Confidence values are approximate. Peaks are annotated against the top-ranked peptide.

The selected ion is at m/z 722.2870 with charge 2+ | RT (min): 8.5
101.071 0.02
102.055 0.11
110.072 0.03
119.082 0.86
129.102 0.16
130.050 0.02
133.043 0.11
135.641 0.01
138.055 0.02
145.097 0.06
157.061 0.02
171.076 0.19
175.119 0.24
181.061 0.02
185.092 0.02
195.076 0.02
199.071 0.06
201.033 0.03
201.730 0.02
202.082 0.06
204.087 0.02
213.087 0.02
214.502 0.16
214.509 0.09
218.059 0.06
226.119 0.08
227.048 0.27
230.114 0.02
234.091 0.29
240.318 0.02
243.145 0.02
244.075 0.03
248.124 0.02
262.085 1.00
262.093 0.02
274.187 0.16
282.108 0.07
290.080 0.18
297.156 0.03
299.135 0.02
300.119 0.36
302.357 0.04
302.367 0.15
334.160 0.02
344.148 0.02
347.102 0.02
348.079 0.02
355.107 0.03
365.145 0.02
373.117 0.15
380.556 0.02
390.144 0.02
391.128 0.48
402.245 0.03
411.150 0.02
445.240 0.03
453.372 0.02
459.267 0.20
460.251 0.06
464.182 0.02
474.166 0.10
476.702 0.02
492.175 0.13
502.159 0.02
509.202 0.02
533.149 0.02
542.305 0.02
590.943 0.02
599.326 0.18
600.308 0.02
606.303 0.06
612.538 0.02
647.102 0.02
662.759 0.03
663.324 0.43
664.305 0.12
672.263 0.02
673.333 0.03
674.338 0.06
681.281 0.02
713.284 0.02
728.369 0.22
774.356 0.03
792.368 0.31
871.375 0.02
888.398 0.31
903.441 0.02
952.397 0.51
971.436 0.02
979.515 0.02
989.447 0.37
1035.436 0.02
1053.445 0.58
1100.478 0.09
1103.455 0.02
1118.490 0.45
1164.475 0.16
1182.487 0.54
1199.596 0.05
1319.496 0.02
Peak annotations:
262.09,b2
1053.45,y9
1182.49,y10
952.40,y8
391.13,b3
1118.49,y10-CH4SO
663.32,y6
989.45,y9-CH4SO
792.37,y7
888.40,y8-CH4SO
234.09,a2
175.12,y1
728.37,y7-CH4SO
459.27,y4
290.08,internal C(cam)E
599.33,y6-CH4SO
274.19,y2
1164.48,y10-H2O
373.12,b3-H2O
492.18,b4
133.04,imm. C(cam)
102.06,imm. E
474.17,b4-H2O
606.30,y5
244.08,b2-H2O
402.25,y3
662.76,y11-H2O++
347.10,internal C(cam)Q(deam)G
476.70,y8++
542.31,y5-CH4SO
1035.44,y9-H2O
464.18,a4
713.28,p-H2O++
101.07,imm. Q
390.14,internal GM(ox)GQ
First choice: TC(cam)ETC(cam)Q(deam)GM(ox)GQVR (prob. 99%)
Mass error: +0.4 ppm
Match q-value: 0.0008
Source protein: Chaperone protein DnaJ (dnaJ, P50025)
Species: Legionella pneumophila
Observed mass: 1442.559 Da
Order not shown by the fragments: T1-C2

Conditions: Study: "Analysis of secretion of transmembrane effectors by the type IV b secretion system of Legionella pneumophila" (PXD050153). Origin (species): Legionella pneumophila. The peptides come from proteins digested with trypsin. Run on Q Exactive, fragmented with HCD.